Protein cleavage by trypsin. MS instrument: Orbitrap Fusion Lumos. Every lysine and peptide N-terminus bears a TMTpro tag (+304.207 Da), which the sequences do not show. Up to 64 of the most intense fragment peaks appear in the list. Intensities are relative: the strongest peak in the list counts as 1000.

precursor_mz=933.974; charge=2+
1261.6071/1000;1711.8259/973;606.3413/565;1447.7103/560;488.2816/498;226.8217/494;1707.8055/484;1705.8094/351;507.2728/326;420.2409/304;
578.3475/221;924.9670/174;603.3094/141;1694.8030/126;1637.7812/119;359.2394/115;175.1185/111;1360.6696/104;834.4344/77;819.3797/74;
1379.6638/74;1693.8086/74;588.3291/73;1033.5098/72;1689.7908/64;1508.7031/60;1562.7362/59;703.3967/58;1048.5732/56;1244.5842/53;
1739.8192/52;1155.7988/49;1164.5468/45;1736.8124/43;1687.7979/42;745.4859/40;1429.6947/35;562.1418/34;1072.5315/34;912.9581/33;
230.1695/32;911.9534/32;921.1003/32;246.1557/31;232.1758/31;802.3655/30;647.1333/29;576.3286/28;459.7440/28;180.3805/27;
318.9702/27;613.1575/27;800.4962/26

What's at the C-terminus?
R, arginine.

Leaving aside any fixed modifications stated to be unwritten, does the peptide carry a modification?
No, nothing to report.

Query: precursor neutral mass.
A neutral mass of 1865.933 Da follows from (m/z − 1.00728) × 2.

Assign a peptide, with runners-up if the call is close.
DSVPMTLSEDEIAR [0.99]

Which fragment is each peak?
y11 1261.61, b3 606.34, y13 1447.71, y4 488.28, b2 507.27, b1 420.24, a3 578.35, precursor-H2O(2+) 924.97, y5 603.31, y3 359.24, y1 175.12, y12 1360.67, b5 834.43, y7 819.38, b10 1379.66, b3-H2O 588.33, y9 1033.51, b11 1508.70, b4 703.40, b7 1048.57, y11-NH3 1244.58, y10 1164.55, y13-H2O 1429.69, y2 246.16

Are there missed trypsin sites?
It has none.